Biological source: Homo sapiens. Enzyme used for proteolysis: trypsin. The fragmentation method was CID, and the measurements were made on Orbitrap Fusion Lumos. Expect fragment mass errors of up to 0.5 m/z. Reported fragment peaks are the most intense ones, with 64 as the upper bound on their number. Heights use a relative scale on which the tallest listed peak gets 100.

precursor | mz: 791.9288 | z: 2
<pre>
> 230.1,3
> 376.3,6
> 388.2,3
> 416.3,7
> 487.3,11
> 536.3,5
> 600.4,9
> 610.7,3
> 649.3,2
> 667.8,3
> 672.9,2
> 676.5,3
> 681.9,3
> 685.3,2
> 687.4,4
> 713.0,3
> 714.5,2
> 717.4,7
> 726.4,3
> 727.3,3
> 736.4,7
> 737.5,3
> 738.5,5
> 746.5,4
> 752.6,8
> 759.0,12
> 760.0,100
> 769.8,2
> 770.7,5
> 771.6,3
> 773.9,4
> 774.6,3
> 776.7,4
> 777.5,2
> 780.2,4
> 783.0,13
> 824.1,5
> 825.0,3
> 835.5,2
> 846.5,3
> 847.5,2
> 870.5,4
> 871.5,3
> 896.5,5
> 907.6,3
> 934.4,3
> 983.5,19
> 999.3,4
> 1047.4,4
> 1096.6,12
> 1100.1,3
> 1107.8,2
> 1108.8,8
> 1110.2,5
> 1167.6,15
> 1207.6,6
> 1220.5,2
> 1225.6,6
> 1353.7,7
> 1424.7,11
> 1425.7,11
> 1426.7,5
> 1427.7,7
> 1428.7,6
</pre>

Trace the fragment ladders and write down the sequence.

Since the precursor at m/z 791.9288 has charge 2+, its neutral mass is 1581.843 Da.

y ions in order from the C-terminus, measured from water plus a proton (19.018):
y1 376.3: +357.3 = K(+229.16)
y2 536.3: +160.0 = C(+57.02)
y3 649.3: +113.0 = L/I
y4 736.4: +87.1 = S
y5 896.5: +160.1 = C(+57.02)
y6 983.5: +87.0 = S
y7 1096.6: +113.1 = L/I
y8 1167.6: +71.0 = A
Subtract the last y ion from the whole peptide (MH+): 415.3 = W with the terminal +229.16

Reading from the N-terminal end, the b series starts at a proton (1.007):
b1 416.3: +415.3 = W with the terminal +229.16
b2 487.3: +71.0 = A
b3 600.4: +113.1 = L/I
b4 687.4: +87.0 = S
b5 847.5: +160.1 = C(+57.02)
b6 934.4: +86.9 = S
b7 1047.4: +113.0 = L/I
b8 1207.6: +160.2 = C(+57.02)
MH+ - H2O - last b ion: 357.2 = K(+229.16)

Matched to [TMT6plex]-WALSC[Carbamidomethyl]SLC[Carbamidomethyl]K[TMT6plex], 1581.841 Da calc. Note that the steps do not separate L from I.

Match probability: 99%
Fragment assignments: 376.3 = y1, 388.2 = a1, 416.3 = b1, 487.3 = b2, 536.3 = y2, 600.4 = b3, 649.3 = y3, 687.4 = b4, 736.4 = y4, 737.5 = y4 isotope, 783.0 = precursor-18^2+, 847.5 = b5, 896.5 = y5, 934.4 = b6, 983.5 = y6, 1047.4 = b7, 1096.6 = y7, 1167.6 = y8, 1207.6 = b8